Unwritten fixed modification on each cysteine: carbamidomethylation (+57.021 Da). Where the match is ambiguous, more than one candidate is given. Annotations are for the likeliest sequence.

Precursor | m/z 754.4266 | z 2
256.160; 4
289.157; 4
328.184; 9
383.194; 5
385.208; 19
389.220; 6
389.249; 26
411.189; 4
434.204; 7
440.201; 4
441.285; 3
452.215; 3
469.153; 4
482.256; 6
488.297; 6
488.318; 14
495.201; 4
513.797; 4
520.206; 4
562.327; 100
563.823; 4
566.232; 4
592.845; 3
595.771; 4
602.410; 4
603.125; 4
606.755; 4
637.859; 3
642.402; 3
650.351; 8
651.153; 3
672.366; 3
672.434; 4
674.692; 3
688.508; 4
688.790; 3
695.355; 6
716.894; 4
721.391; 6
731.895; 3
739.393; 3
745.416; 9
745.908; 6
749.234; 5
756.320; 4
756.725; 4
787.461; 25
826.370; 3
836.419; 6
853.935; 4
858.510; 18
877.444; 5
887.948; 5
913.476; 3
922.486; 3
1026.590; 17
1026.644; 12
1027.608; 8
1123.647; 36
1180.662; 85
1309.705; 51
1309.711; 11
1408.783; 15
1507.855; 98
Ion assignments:
* 389.249 = y3 +LTR
* 488.318 = y4 +V
* 672.434 = y6 +AI
* 787.461 = y7 +D
* 858.510 = y8 +A
* 1026.590 = y10 +PA
* 513.797 = y10^2
* 1123.647 = y11 +P
* 562.327 = y11^2
* 1180.662 = y12 +G
* 1309.711 = y13 +E
* 1408.783 = y14 +V
* 328.184 = b3 +VVE
* 385.208 = b4 +G
* 482.256 = b5 +P
* 650.351 = b7 +PA
* 721.391 = b8 +A
* 836.419 = b9 +D
* 745.416 = precursor-H2O^2
* 745.908 = precursor-NH3^2
* 1507.855 = precursor
* 383.194 = internal-VEGP
* 452.215 = internal-PPAAD
Peptide call: VVEGPPAADAIVLTR, probability 99%
Modifications: none
Calculated mass: 1506.8406 Da
Explained intensity: 70%
Cleavages seen: 10 of 14
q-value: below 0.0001
Protein match: beta-N-acetylhexosaminidase (CCNA_00456, A0A0H3C3S4)
Protein positions: 83-97
Protein's organism: Caulobacter vibrioides

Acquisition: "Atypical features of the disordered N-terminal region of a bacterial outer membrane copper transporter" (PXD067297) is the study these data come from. Sampled organism(s): Caulobacter vibrioides NA1000. Digest: trypsin. Instrument for these spectra: timsTOF Pro.